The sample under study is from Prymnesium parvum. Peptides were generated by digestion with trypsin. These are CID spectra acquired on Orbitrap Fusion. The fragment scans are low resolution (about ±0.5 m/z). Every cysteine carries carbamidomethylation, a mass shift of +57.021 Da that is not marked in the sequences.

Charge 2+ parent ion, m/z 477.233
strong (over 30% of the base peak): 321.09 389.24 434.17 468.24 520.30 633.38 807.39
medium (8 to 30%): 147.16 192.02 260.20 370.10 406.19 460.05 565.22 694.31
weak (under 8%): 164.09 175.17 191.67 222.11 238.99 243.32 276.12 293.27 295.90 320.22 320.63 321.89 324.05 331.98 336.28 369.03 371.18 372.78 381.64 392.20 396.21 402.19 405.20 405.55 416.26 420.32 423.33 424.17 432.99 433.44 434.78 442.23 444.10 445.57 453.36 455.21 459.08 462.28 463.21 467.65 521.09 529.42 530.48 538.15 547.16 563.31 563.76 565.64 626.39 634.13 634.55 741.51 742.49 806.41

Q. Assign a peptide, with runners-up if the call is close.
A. (+27.99)-YEIMEIK
Confidence: 90%

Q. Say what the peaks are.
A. 147.16 -> y1 | 164.09 -> a1 | 192.02 -> b1 | 260.20 -> y2 | 321.09 -> b2 | 381.64 -> y6²⁺ | 389.24 -> y3 | 406.19 -> a3 | 416.26 -> b3-H2O | 434.17 -> b3 | 468.24 -> precursor-H2O²⁺ | 520.30 -> y4 | 565.22 -> b4 | 633.38 -> y5 | 694.31 -> b5 | 807.39 -> b6